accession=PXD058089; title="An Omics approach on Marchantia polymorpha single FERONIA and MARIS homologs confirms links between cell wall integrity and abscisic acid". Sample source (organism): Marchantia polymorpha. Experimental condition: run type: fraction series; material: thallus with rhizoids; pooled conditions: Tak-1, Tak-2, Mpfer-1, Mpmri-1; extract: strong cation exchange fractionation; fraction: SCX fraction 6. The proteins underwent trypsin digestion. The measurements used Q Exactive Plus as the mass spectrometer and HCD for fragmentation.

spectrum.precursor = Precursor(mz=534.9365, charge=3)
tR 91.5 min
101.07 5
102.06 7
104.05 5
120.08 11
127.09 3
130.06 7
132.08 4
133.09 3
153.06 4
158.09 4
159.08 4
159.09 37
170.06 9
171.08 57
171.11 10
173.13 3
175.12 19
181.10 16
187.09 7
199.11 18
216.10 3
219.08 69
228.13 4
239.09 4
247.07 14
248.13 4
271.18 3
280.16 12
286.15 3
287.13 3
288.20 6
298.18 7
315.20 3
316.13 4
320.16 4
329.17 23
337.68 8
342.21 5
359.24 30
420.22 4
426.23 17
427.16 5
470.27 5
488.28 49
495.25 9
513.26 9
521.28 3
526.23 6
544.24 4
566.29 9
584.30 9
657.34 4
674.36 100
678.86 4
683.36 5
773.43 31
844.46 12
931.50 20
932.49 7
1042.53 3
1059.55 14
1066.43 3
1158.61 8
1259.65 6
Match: DMPTVQSAVWEALR (0.99)
Elemental formula: C70H111N19O22S
Calculated monoisotopic mass: 1601.7872 Da
Intensity explained: 79%
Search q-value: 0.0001
Precursor neutral mass: 1601.788 Da
Matched peaks: 674.36 [y5], 219.08 [a2], 488.28 [y4], 159.09 [immonium W], 773.43 [y6], 359.24 [y3], 329.17 [y5-NH3²⁺], 931.50 [y8], 175.12 [y1], 199.11 [int PT], 426.23 [int PTVQ], 181.10 [int PT-H2O], 1059.55 [y9], 247.07 [b2], 280.16 [int PTV-H2O], 844.46 [y7], 171.11 [int AV], 584.30 [int PTVQSA], 513.26 [int PTVQS], 1158.61 [y10], 337.68 [y5²⁺], 298.18 [int PTV], 102.06 [immonium E], 288.20 [y2], 526.23 [b5-H2O], 101.07 [immonium Q], 470.27 [y4-H2O], 427.16 [b4-H2O], 104.05 [immonium M], 342.21 [y3-NH3], 678.86 [y12²⁺], 159.08 [int SA], 228.13 [int VQ], 544.24 [b5], 316.13 [a3], 158.09 [y1-NH3], 657.34 [y5-NH3], 271.18 [y2-NH3], 521.28 [y9-H2O²⁺], 287.13 [int QSA], 1042.53 [y9-NH3], 216.10 [int QS], 286.15 [int VW]